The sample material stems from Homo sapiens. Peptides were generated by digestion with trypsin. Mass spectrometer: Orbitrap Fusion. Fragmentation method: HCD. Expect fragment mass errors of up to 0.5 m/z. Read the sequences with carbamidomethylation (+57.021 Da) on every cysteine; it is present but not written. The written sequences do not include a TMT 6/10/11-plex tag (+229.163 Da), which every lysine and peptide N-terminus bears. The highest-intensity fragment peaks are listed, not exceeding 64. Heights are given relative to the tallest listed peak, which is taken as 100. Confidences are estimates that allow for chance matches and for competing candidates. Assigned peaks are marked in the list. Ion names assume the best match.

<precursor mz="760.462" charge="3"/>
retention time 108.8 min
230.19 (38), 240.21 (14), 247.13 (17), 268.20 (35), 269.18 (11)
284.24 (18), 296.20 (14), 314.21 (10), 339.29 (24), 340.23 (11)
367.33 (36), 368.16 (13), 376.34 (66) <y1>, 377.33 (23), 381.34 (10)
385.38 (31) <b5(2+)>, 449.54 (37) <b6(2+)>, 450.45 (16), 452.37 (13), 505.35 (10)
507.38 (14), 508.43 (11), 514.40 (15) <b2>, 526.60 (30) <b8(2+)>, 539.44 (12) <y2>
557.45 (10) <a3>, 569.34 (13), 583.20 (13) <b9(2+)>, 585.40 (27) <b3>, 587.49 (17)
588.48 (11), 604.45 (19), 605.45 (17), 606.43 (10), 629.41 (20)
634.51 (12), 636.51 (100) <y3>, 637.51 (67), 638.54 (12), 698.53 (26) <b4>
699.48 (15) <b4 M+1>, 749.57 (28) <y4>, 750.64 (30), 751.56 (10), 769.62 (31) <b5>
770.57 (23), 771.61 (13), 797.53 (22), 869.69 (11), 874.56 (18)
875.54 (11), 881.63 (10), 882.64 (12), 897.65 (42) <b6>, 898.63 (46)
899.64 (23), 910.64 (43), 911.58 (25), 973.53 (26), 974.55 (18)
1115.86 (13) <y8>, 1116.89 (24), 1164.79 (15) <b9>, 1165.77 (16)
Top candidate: FHALAQPGLPGLVLPYK, 99%
Mods: only the fixed ones
Explained intensity: 36%